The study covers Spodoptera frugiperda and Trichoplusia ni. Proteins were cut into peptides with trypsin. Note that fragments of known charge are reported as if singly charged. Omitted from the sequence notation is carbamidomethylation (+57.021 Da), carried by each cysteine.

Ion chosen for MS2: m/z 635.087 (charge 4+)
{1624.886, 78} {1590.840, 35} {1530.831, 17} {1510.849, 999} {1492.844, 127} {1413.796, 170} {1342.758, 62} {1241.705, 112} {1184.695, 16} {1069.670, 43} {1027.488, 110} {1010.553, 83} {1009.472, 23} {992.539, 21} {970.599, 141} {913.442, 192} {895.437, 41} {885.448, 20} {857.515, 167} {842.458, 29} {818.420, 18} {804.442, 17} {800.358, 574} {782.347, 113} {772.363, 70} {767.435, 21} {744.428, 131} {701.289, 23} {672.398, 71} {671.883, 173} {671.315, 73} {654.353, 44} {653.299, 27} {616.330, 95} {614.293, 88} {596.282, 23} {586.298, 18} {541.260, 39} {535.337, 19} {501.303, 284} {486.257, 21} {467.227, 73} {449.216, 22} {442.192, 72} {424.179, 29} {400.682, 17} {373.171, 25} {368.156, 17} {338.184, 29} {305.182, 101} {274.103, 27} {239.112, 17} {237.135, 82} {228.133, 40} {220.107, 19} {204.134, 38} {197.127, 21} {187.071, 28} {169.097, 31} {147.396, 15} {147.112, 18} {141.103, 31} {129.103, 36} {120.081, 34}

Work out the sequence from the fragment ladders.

The precursor has m/z 635.087 and charge 4+, which gives a neutral mass of 2536.319 Da.

y fragments, read from the C-terminus, starting with one water and one proton (19.018):
y1 147.112: +128.094 = K
y2 204.134: +57.022 = G
y3 305.182: +101.048 = T
y5 501.303: +196.121 = a gap (could be P + V, in either order)
y6 616.330: +115.027 = D
y7 744.428: +128.098 = K
y8 857.515: +113.087 = L/I
y9 970.599: +113.084 = L/I
y10 1069.670: +99.071 = V
y11 1184.695: +115.025 = D
y12 1241.705: +57.010 = G
y13 1342.758: +101.053 = T
y14 1413.796: +71.038 = A
y15 1510.849: +97.053 = P
y16 1624.886: +114.037 = N
Last y -> MH+ (whole peptide): 912.44 = an unresolved gap

From the N-terminus, the b series, with one proton (1.007) as its origin:
b2 237.135: +236.128 = a gap (could be H + V, in either order)
b3 338.184: +101.049 = T
b4 467.227: +129.043 = E
b5 614.293: +147.066 = F
b6 671.315: +57.022 = G
b7 800.358: +129.043 = E
b8 913.442: +113.084 = L/I
b9 1027.488: +114.046 = N

So far the sequence reads {236.128}TEFGELNPATGDVLLKD{196.121}TGK, with masses in place of the unread parts. Read L as L or I.

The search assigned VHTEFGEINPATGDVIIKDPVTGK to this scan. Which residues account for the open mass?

236.128 Da is VH, whose residues add up to 236.127.
196.121 Da is PV, whose residues add up to 196.121.
Its calculated mass is 2536.317 Da, and the precursor gives 2536.319.

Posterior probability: 95%
Peak labels: 147.112 is y1; 204.134 is y2; 305.182 is y3; 501.303 is y5; 616.330 is y6; 744.428 is y7; 857.515 is y8; 970.599 is y9; 1069.670 is y10; 535.337 is y10^2; 1184.695 is y11; 1241.705 is y12; 1342.758 is y13; 671.883 is y13^2; 1413.796 is y14; 1510.849 is y15; 1624.886 is y16; 237.135 is b2; 338.184 is b3; 467.227 is b4; 614.293 is b5; 671.315 is b6; 800.358 is b7; 400.682 is b7^2; 913.442 is b8; 1027.488 is b9; 129.103 is y1-H2O; 1492.844 is y15-H2O; 804.442 is y16-NH3^2; 449.216 is b4-H2O; 596.282 is b5-H2O; 653.299 is b6-H2O; 782.347 is b7-H2O; 895.437 is b8-H2O; 1009.472 is b9-H2O; 586.298 is a5; 772.363 is a7; 885.448 is a8; 141.103 is PA-CO internal; 169.097 is PA internal; 187.071 is GE internal; 197.127 is PV internal; 228.133 is IN internal; 239.112 is HT internal; 274.103 is TGD internal; 368.156 is HTE internal; 373.171 is TGDV internal; 442.192 is PATGD internal; 541.260 is PATGDV internal; 120.081 is Imm-F